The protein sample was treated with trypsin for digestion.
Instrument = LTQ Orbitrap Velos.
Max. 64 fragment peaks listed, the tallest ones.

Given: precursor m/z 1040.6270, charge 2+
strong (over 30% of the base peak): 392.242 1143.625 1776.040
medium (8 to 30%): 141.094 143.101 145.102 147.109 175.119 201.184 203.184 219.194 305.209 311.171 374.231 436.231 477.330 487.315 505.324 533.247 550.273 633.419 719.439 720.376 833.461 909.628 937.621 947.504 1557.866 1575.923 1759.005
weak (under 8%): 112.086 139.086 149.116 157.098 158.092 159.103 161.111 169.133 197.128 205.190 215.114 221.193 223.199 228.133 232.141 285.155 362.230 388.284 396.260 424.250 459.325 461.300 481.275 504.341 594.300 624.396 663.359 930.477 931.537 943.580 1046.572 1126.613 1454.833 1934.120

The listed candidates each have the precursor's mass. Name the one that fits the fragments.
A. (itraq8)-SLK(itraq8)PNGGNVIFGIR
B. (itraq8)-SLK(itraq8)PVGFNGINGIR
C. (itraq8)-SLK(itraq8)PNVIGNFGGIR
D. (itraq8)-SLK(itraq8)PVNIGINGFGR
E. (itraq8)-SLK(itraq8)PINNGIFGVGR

Candidate D: (itraq8)-SLK(itraq8)PVNIGINGFGR.

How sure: high, 99%
Peak identities:
- 175.119: y1
- 232.141: y2
- 436.231: y4
- 550.273: y5
- 663.359: y6
- 720.376: y7
- 833.461: y8
- 947.504: y9
- 1046.572: y10
- 1143.625: y11
- 1575.923: y12
- 392.242: b1
- 505.324: b2
- 937.621: b3
- 158.092: y1-17
- 215.114: y2-17
- 533.247: y5-17
- 930.477: y9-17
- 1126.613: y11-17
- 487.315: b2-18
- 477.330: a2
- 909.628: a3
- 169.133: int. PV-28
- 197.128: int. PV
- 228.133: int. NI
- 285.155: int. NIG
- 311.171: int. PVN
- 481.275: int. PVNIG
- 112.086: R-17 immonium